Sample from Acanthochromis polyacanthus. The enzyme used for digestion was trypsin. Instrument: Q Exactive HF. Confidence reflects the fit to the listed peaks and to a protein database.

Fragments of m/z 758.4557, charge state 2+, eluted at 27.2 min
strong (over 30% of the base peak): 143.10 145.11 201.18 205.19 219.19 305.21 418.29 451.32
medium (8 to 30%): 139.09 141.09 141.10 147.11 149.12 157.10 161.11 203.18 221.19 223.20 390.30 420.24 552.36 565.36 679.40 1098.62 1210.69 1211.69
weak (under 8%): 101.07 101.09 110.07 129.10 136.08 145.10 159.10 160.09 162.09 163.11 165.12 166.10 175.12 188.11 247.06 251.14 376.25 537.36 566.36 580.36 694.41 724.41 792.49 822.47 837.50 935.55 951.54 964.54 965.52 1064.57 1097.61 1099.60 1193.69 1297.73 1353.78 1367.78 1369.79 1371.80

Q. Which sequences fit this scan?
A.
1. [iTRAQ8plex]-IFNLGDTK[iTRAQ8plex] (prob. 0.99)

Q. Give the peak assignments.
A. whole tag 305.21, a(1) 390.30, b(1) 418.29, y(1) 451.32, a(2) 537.36, y(2) 552.36, b(2) 565.36, b(3) 679.40, y(4) 724.41, b(4) 792.49, y(5) 837.50, y(6) 951.54, b(6) 964.54

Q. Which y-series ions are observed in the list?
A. y1, y2, y4, y5 and y6.

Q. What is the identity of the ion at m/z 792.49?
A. m/z: 792.49 | Ion: b(4) | Description: the first 4 residues (IFNL), charge 1+

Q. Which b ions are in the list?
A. b1, b2, b3, b4 and b6.